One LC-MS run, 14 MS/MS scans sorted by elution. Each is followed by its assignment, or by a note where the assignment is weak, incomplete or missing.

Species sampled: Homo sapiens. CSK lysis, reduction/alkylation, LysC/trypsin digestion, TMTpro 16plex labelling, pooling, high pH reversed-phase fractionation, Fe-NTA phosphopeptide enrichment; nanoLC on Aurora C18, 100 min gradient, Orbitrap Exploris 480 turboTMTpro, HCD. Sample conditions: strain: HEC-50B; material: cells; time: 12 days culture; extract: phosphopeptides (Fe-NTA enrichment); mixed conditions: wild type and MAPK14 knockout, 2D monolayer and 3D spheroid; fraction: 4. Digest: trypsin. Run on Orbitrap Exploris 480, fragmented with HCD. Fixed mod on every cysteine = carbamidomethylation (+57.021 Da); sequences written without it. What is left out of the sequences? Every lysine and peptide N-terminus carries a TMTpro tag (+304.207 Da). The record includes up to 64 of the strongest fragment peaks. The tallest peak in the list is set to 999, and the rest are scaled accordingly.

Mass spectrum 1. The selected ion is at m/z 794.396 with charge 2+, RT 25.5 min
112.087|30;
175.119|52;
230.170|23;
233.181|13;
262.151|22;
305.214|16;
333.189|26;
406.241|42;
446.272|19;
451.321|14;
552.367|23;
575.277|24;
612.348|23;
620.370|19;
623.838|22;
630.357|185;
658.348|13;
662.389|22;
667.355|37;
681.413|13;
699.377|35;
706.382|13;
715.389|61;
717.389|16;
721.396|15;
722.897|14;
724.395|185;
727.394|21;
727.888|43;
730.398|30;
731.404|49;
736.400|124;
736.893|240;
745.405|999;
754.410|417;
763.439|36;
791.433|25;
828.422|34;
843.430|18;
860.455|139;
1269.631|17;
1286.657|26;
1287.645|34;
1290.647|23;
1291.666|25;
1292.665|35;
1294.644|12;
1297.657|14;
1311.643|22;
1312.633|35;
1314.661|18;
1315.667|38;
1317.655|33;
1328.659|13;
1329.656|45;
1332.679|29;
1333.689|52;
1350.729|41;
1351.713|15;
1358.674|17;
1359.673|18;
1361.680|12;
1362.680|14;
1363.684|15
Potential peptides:
1. GSGRES[Phospho]PSLASR - 99%
Protein match: Ataxin-2-like protein (ATXN2L, Q8WWM7)
Observed mass: 1586.777 Da
Peptide ends: one end was not made by the enzyme
Ion assignments: y1 +R = 175.12, y2 +S = 262.15, y3 +A = 333.19, y4 +L = 446.27, y6 +PS = 630.36, b4 = 662.39, b5 +E = 791.43, y6-H2O = 612.35, y7-H3PO4 = 699.38, y8-H3PO4 = 828.42, b6-H3PO4 = 860.46, b11-H3PO4²⁺ = 658.35, a5 = 763.44, parent-H3PO4²⁺ = 745.41, immonium R-NH3 = 112.09, whole tag = 305.21

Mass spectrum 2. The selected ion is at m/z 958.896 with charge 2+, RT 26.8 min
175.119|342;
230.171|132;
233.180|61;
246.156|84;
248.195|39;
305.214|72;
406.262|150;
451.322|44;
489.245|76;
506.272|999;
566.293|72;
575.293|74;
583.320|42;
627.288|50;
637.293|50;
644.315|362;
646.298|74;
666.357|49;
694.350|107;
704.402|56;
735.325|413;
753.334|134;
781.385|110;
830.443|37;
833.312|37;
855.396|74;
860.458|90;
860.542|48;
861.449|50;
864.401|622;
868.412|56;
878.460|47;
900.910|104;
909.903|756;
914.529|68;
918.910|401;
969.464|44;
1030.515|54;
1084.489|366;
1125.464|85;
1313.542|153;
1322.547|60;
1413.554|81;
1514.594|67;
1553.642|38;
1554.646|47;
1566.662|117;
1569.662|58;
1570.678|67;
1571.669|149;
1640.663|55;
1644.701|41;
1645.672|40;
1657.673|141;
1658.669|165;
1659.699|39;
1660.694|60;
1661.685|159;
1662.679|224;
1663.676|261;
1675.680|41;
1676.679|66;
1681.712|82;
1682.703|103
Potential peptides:
1. TCQSSTDCS[Phospho]PYAR - 99%
Protein match: Kinesin-like protein KIF20A (KIF20A, O95235)
Observed mass: 1915.777 Da
Peptide ends: one end was not made by the enzyme
Ion assignments: y1 +R = 175.12, y2 +A = 246.16, y4 +PY = 506.27, b1 +T = 406.26, b2 +C = 566.29, b3 +Q = 694.35, b4 +S = 781.39, b5 +S = 868.41, b6 +T = 969.46, b7 +D = 1084.49, y4-NH3 = 489.25, y5-H3PO4 = 575.29, y6-H3PO4 = 735.33, y10-H3PO4 = 1125.46, y12-H3PO4 = 1413.55, b9-H3PO4 = 1313.54, b12-H3PO4 = 1644.70, a3 = 666.36, parent-H3PO4²⁺ = 909.90, whole tag = 305.21

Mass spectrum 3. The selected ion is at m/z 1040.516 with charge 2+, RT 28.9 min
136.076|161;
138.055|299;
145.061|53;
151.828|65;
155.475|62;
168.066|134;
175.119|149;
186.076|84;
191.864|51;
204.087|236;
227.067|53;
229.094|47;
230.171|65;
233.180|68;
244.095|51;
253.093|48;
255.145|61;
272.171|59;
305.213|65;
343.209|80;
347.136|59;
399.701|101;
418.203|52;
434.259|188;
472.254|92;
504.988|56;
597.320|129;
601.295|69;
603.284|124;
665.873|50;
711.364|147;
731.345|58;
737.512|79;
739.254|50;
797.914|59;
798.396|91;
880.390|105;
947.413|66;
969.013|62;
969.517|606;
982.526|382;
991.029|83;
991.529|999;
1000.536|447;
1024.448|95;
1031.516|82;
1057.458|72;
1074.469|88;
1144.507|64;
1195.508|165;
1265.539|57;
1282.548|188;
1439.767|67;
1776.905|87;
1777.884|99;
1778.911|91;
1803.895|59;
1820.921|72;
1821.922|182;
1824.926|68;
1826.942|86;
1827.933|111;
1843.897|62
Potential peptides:
1. KTS[Phospho]QSEEEEAPR picked at isotope +1 - 70%
2. KT[Phospho]SQSEEEEAPR picked at isotope +1 - 20%
Protein match: [F-actin]-monooxygenase MICAL3 (MICAL3, Q7RTP6)
Observed mass: 2079.017 Da (M+1 peak)
Ion assignments, assuming the first: y1 +R = 175.12, y2 +P = 272.17, y3 +A = 343.21, y4 +E = 472.25, y5 +E = 601.30, y9 = 1074.47, b1 +K = 737.51, y2-NH3 = 255.15, parent-H3PO4²⁺ = 991.03, whole tag = 305.21, parent-H3PO4²⁺+i = 991.53

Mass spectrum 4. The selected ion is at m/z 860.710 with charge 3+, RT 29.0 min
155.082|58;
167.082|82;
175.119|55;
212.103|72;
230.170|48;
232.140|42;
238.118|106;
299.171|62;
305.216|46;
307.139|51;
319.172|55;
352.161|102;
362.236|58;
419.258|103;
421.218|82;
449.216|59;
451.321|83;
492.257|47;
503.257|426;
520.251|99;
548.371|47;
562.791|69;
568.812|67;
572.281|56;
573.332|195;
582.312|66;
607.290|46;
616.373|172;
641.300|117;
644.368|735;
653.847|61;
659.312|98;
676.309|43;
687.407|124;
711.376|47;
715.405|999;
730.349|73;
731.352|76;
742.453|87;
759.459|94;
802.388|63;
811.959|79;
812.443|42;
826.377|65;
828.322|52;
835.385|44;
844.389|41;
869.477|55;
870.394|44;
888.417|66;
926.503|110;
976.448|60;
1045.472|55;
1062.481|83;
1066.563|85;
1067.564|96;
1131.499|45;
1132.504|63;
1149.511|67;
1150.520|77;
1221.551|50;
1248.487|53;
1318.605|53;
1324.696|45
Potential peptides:
1. GGPGAAPGGAS[Phospho]PASSSSAASS[Phospho]PSSGR picked at isotope +1 - 95%
Protein match: Krueppel-like factor 16 (KLF16, Q9BXK1)
Observed mass: 2579.108 Da (M+1 peak)
Ion assignments: y1 +R = 175.12, y2 +G = 232.14, y3 +S = 319.17, y5 +PS = 503.26, y8 +ASS[Phospho] = 828.32, b1 +G = 362.24, b2 +G = 419.26, b4 +PG = 573.33, b5 +A = 644.37, b6 +A = 715.41, b8 +PG = 869.48, b9 +G = 926.50, y6-H3PO4 = 572.28, y7-H3PO4 = 659.31, y8-H3PO4 = 730.35, y10-H3PO4 = 888.42, y12-H3PO4 = 1062.48, y13-H3PO4 = 1149.51, b11-H3PO4 = 1066.56, a5 = 616.37, a6 = 687.41, int. GP = 155.08, int. GPG = 212.10, whole tag = 305.22, y8-H3PO4+i = 731.35, b11-H3PO4+i = 1067.56, y13-H3PO4+i = 1150.52

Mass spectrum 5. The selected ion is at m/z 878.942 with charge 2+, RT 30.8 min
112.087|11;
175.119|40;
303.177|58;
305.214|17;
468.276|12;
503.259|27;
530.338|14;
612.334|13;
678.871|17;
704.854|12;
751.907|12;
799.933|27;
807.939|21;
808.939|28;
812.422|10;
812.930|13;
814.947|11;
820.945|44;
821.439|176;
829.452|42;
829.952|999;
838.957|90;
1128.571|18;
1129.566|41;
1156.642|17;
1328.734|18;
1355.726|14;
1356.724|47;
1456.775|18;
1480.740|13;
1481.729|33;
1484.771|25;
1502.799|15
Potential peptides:
1. S[Phospho]RPQGLTEAEQR picked at isotope +1 - 85%
Protein match: Nuclear factor NF-kappa-B p100 subunit (NFKB2, Q00653)
Observed mass: 1755.869 Da (M+1 peak)
Ion assignments: y1 +R = 175.12, y2 +Q = 303.18, y4 +AE = 503.26, y10 = 1128.57, b2-H3PO4 = 530.34, b10-H3PO4 = 1355.73, parent-H3PO4²⁺ = 829.45, immonium R-NH3 = 112.09, whole tag = 305.21, parent-H3PO4²⁺+i = 829.95, y10+i = 1129.57, b10-H3PO4+i = 1356.72

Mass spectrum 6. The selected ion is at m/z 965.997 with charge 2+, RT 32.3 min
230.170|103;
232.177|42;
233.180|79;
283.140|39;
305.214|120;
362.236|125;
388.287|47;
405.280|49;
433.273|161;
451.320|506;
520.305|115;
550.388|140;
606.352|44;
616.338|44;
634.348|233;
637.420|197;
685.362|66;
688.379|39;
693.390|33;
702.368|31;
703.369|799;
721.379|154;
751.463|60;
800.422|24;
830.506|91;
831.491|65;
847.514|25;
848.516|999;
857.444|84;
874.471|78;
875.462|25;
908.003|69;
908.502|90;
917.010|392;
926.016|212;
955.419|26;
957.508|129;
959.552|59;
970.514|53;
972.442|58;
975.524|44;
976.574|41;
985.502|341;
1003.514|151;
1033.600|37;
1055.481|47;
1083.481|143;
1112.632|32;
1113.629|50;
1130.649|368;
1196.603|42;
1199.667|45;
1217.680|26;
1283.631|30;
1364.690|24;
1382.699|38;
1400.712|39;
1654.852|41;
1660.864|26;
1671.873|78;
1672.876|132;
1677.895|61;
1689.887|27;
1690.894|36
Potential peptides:
1. GASNS[Phospho]PGQPNSVK - 99%
Protein match: RNA-binding protein 25 (RBM25, P49756)
Observed mass: 1929.979 Da
Peptide ends: one end was not made by the enzyme
Ion assignments: y1 +K = 451.32, y2 +V = 550.39, y3 +S = 637.42, y4 +N = 751.46, y5 +P = 848.52, y6 +Q = 976.57, y7 +G = 1033.60, y8 +P = 1130.65, b1 +G = 362.24, b2 +A = 433.27, b3 +S = 520.31, b4 +N = 634.35, b7 +S[Phospho]PG = 955.42, b8 +Q = 1083.48, y5-H2O = 830.51, y5-NH3 = 831.49, y6-NH3 = 959.55, y8-H2O = 1112.63, y8-NH3 = 1113.63, y9-H3PO4 = 1199.67, b4-H2O = 616.34, b5-H3PO4 = 703.37, b6-H3PO4 = 800.42, b7-H3PO4 = 857.44, b8-H3PO4 = 985.50, b10-H3PO4 = 1196.60, b11-H3PO4 = 1283.63, b12-H3PO4 = 1382.70, a2 = 405.28, a4 = 606.35, a8 = 1055.48, parent-H3PO4²⁺ = 917.01, int. PGQ = 283.14, whole tag = 305.21

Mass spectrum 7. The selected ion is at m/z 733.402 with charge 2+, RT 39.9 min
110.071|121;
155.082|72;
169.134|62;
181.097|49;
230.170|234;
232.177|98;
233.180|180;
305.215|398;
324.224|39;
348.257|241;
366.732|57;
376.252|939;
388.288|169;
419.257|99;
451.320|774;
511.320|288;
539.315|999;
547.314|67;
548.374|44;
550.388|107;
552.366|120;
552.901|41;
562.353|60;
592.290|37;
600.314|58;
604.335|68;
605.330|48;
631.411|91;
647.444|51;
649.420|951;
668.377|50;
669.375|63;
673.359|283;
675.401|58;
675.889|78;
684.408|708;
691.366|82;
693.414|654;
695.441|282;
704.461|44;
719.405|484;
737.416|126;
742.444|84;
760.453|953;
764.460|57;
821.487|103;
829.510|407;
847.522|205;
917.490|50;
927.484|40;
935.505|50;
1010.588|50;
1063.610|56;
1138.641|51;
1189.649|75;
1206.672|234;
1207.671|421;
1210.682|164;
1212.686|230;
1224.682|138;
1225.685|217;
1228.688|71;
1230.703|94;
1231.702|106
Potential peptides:
1. AYPT[Phospho]PTK - 99%
Protein match: Oxysterol-binding protein-related protein 8 (OSBPL8, Q9BZF1)
Observed mass: 1464.789 Da
Peptide ends: one end was not made by the enzyme
Ion assignments: y1 +K = 451.32, y2 +T = 552.37, y3 +P = 649.42, y5 +PT[Phospho] = 927.48, b1 +A = 376.25, b2 +Y = 539.32, y3-H2O = 631.41, y4-H3PO4²⁺ = 366.73, y5-H3PO4 = 829.51, b4-H3PO4 = 719.41, a1 = 348.26, a2 = 511.32, parent-H3PO4²⁺ = 684.41, whole tag = 305.22

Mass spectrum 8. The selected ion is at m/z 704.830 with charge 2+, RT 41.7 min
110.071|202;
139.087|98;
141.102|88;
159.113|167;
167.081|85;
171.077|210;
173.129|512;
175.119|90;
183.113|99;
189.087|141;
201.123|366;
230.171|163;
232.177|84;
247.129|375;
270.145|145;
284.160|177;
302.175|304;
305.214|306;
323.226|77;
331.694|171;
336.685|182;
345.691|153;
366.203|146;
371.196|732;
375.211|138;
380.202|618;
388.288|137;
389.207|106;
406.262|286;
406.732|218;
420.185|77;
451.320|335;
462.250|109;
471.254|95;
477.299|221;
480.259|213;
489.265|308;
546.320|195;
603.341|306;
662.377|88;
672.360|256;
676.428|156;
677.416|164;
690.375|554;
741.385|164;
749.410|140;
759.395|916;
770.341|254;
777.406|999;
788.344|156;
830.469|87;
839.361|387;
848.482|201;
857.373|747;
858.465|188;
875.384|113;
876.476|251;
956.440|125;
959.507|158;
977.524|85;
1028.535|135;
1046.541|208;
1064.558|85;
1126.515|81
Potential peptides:
1. TAS[Phospho]GSSVTSLD - 99%
Protein match: Protein NDRG1 (NDRG1, Q92597)
Observed mass: 1407.645 Da
Peptide ends: one end was not made by the enzyme
Ion assignments: y2 +LD = 247.13, b1 +T = 406.26, b2 +A = 477.30, b5 +S[Phospho]GS = 788.34, b6 +S = 875.38, b3-H3PO4 = 546.32, b4-H3PO4 = 603.34, b5-H3PO4 = 690.38, b5-H2O = 770.34, b6-H3PO4 = 777.41, b6-H2O = 857.37, b7-H3PO4 = 876.48, b7-H2O = 956.44, b8-H3PO4 = 977.52, b9-H3PO4 = 1064.56, whole tag = 305.21

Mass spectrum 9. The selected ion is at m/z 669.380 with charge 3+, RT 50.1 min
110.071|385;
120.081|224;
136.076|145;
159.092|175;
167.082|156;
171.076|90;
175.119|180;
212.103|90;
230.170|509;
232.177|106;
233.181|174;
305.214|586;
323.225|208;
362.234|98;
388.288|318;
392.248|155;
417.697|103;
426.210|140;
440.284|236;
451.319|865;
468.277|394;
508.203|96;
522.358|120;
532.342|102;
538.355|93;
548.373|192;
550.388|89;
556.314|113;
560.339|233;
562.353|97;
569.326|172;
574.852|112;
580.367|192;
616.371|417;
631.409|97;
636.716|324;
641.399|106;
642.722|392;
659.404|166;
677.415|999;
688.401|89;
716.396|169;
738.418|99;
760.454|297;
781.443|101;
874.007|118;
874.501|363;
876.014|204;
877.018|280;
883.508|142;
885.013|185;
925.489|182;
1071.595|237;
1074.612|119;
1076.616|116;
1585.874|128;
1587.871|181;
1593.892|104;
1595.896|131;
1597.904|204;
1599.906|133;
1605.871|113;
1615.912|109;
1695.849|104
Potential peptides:
1. YTFKT[Phospho]PEK - 99%
Observed mass: 2005.118 Da
Peptide ends: one end was not made by the enzyme
Ion assignments: y1 +K = 451.32, y2 +E = 580.37, y3 +P = 677.42, b1 +Y = 468.28, b2 +T = 569.33, b3 +F = 716.40, b4²⁺ +K = 574.85, y2-H2O = 562.35, y3-H2O = 659.40, y4-H3PO4 = 760.45, b5-H3PO4²⁺ = 616.37, a1 = 440.28, a3 = 688.40, parent-H3PO4³⁺ = 636.72, immonium F = 120.08, immonium Y = 136.08, whole tag = 305.21

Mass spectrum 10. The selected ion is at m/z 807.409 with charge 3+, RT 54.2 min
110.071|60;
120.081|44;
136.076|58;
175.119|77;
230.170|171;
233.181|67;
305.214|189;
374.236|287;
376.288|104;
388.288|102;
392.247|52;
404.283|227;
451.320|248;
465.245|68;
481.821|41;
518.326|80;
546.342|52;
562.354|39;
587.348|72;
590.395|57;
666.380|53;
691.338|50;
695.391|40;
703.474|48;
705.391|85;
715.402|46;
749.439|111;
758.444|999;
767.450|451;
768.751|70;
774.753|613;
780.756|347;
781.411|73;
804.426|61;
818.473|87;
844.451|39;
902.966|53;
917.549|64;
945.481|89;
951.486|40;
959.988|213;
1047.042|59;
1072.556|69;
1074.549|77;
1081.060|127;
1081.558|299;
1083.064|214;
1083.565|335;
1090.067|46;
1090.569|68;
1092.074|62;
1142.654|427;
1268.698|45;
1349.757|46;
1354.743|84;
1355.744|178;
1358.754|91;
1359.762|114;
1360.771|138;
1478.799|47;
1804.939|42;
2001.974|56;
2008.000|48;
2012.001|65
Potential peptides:
1. VNS[Phospho]QEEEEEELLRK - 99%
Protein match: BRCA1-A complex subunit RAP80 (UIMC1, Q96RL1)
Observed mass: 2419.205 Da
Peptide ends: one end was not made by the enzyme
Ion assignments: y1 +K = 451.32, y5²⁺ = 481.82, y6²⁺ +E = 546.34, y8 +EE = 1349.76, y9 +E = 1478.80, y10²⁺ +E = 804.43, b1 +V = 404.28, b2 +N = 518.33, y2-NH3 = 590.40, y3-NH3 = 703.47, y8-H2O²⁺ = 666.38, y12-H3PO4 = 1804.94, y12-H3PO4²⁺ = 902.97, y13-H3PO4²⁺ = 959.99, b3-H3PO4 = 587.35, b4-H3PO4 = 715.40, b5-H3PO4 = 844.45, a1 = 376.29, parent-H3PO4³⁺ = 774.75, whole tag = 305.21

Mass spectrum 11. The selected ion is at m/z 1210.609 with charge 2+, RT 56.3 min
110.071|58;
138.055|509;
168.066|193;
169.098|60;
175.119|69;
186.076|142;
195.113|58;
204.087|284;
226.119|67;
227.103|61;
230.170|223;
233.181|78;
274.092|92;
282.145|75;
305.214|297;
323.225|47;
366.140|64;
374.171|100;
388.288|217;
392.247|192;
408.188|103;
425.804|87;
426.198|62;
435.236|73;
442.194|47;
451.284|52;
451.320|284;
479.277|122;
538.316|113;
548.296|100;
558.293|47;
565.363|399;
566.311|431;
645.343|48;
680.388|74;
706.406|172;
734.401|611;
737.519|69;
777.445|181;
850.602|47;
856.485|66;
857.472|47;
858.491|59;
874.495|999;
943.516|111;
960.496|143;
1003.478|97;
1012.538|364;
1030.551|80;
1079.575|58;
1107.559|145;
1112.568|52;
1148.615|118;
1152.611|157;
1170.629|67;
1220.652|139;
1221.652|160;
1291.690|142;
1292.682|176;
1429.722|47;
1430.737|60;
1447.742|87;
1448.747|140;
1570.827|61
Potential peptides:
1. SSSPAPEFLASS[Phospho]PPDNK picked at isotope +1 - 95%
Protein match: FERM, ARHGEF and pleckstrin domain-containing protein 1 (FARP1, Q9Y4F1)
Observed mass: 2419.203 Da (M+1 peak)
Ion assignments: y1 +K = 451.32, y2 +N = 565.36, y3 +D = 680.39, y4 +P = 777.45, y5 +P = 874.50, b1 +S = 392.25, b2 +S = 479.28, b3 +S = 566.31, b5 +PA = 734.40, b7 +PE = 960.50, b8 +F = 1107.56, b9 +L = 1220.65, b10 +A = 1291.69, y5-H2O = 856.49, y5-NH3 = 857.47, y6-H3PO4 = 943.52, y7-H3PO4 = 1030.55, b3-H2O = 548.30, b12-H3PO4 = 1447.74, a2 = 451.28, a3 = 538.32, a5 = 706.41, a8 = 1079.58, int. PA = 169.10, int. PP = 195.11, int. PE = 227.10, int. PEF = 374.17, int. PEFLA = 558.29, whole tag = 305.21, b9+i = 1221.65, b12-H3PO4+i = 1448.75

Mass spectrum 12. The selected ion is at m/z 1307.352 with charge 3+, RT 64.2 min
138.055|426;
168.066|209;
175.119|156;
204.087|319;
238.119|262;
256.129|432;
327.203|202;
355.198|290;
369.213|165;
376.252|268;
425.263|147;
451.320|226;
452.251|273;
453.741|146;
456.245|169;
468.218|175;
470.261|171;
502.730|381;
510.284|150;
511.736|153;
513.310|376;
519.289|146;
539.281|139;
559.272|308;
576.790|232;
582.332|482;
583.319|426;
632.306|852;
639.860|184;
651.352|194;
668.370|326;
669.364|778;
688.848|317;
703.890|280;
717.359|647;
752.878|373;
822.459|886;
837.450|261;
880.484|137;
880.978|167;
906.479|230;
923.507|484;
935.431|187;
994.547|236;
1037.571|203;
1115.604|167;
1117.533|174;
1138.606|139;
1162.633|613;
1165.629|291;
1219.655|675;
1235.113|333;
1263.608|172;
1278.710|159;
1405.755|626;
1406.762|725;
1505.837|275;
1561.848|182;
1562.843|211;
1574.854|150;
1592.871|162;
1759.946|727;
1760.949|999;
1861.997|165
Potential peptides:
1. AHSS[Phospho]PASLQLGAVSPGTLTPTGVVSGPAATPTAQHLR picked at isotope +1 - 70%
2. AHS[Phospho]SPASLQLGAVSPGTLTPTGVVSGPAATPTAQHLR picked at isotope +1 - 30%
Protein match: Transcriptional coactivator YAP1 (YAP1, P46937)
Observed mass: 3919.034 Da (M+1 peak)
Ion assignments, assuming the first: y1 +R = 175.12, y3 +HL = 425.26, y7 = 822.46, y8 +T = 923.51, y9 +A = 994.55, y11 +PA = 1162.63, y12 +G = 1219.66, y14 +VS = 1405.76, y16 +GV = 1561.85, y18 +PT = 1759.95, y18²⁺ = 880.48, b1 +A = 376.25, b2 +H = 513.31, b6 = 935.43, b6²⁺ = 468.22, b7²⁺ +S = 511.74, b9 +LQ = 1263.61, b9²⁺ = 632.31, b10²⁺ +L = 688.85, b11²⁺ +G = 717.36, b12²⁺ +A = 752.88, y8-NH3 = 906.48, y8-NH3²⁺ = 453.74, b3-H2O = 582.33, b4-H3PO4 = 669.36, b6-H3PO4 = 837.45, b7-H2O²⁺ = 502.73, b8-H3PO4 = 1037.57, b8-H2O = 1117.53, b8-H3PO4²⁺ = 519.29, b8-H2O²⁺ = 559.27, b9-H3PO4 = 1165.63, b9-H3PO4²⁺ = 583.32, b10-H3PO4 = 1278.71, b10-H3PO4²⁺ = 639.86, b11-H3PO4²⁺ = 668.37, b12-H3PO4 = 1406.76, b12-H3PO4²⁺ = 703.89, b13-H3PO4 = 1505.84, b14-H3PO4 = 1592.87, int. PAS-H2O = 238.12, int. PAS = 256.13, int. AVSP = 355.20, int. PASL = 369.21, int. PGTLT = 470.26, int. PAATPT = 539.28, y18²⁺+i = 880.98, y16+i = 1562.84, y18+i = 1760.95

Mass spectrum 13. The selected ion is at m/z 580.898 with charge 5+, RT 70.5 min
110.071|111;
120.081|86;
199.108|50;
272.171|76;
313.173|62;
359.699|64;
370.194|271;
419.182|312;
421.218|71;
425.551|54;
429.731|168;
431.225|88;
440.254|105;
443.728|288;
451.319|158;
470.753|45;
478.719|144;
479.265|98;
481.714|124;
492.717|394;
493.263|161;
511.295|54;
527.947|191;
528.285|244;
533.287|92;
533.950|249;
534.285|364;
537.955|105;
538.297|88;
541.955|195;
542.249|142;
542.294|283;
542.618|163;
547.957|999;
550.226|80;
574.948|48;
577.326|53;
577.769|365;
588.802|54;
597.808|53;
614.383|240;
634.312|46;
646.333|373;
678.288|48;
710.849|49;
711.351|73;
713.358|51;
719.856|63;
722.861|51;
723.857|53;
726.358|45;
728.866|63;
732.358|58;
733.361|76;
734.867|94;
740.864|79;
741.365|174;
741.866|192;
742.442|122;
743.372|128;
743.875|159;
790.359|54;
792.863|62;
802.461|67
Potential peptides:
1. S[Phospho]HNNFVAILDLPEGEHQYK picked at isotope +1 - 99%
Protein match: 5'-AMP-activated protein kinase subunit beta-1 (PRKAB1, Q9Y478)
Observed mass: 2899.454 Da (M+1 peak)
Ion assignments: y1 +K = 451.32, y2 +Y = 614.38, y3 +Q = 742.44, y4²⁺ +H = 440.25, y6²⁺ +GE = 533.29, y7²⁺ +E = 597.81, y8²⁺ +P = 646.33, y8³⁺ = 431.23, b4²⁺ = 419.18, b5²⁺ +F = 492.72, b6²⁺ +V = 542.25, b7²⁺ +A = 577.77, b8²⁺ +I = 634.31, y7-H2O²⁺ = 588.80, b2-H3PO4 = 511.30, b3-H3PO4²⁺ = 313.17, b4-H3PO4²⁺ = 370.19, b5-H3PO4²⁺ = 443.73, b6-H3PO4²⁺ = 493.26, int. PEGEH = 550.23, int. PEGEHQ = 678.29, immonium H = 110.07, immonium F = 120.08

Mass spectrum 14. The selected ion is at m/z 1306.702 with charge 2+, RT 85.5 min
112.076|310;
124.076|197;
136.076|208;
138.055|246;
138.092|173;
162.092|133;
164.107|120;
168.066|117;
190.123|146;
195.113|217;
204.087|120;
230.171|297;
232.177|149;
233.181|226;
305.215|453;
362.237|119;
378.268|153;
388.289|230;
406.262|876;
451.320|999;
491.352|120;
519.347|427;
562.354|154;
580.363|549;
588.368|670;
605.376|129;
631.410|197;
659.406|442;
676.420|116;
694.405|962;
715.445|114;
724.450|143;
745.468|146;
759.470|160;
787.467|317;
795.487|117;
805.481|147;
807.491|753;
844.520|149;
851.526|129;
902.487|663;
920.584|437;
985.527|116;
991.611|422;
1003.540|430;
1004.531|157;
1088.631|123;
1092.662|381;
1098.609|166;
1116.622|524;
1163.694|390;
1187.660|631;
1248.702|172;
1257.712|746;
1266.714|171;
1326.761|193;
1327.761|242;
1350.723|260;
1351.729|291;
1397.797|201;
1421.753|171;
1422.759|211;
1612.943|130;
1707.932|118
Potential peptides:
1. TIS[Phospho]AQDTLAYATALLNEK picked at isotope +1 - 95%
Protein match: Ubiquitin carboxyl-terminal hydrolase 24 (USP24, Q9UPU5)
Observed mass: 2611.389 Da (M+1 peak)
Ion assignments: y1 +K = 451.32, y2 +E = 580.36, y3 +N = 694.41, y4 +L = 807.49, y6 +AL = 991.61, y7 +T = 1092.66, y8 +A = 1163.69, y9 +Y = 1326.76, y10 +A = 1397.80, b1 +T = 406.26, b2 +I = 519.35, y2-H2O = 562.35, b3-H3PO4 = 588.37, b4-H3PO4 = 659.41, b5-H3PO4 = 787.47, b6-H3PO4 = 902.49, b7-H3PO4 = 1003.54, b8-H3PO4 = 1116.62, b9-H3PO4 = 1187.66, b10-H3PO4 = 1350.72, b11-H3PO4 = 1421.75, a1 = 378.27, a2 = 491.35, immonium Y = 136.08, whole tag = 305.22, y9+i = 1327.76, b10-H3PO4+i = 1351.73, b11-H3PO4+i = 1422.76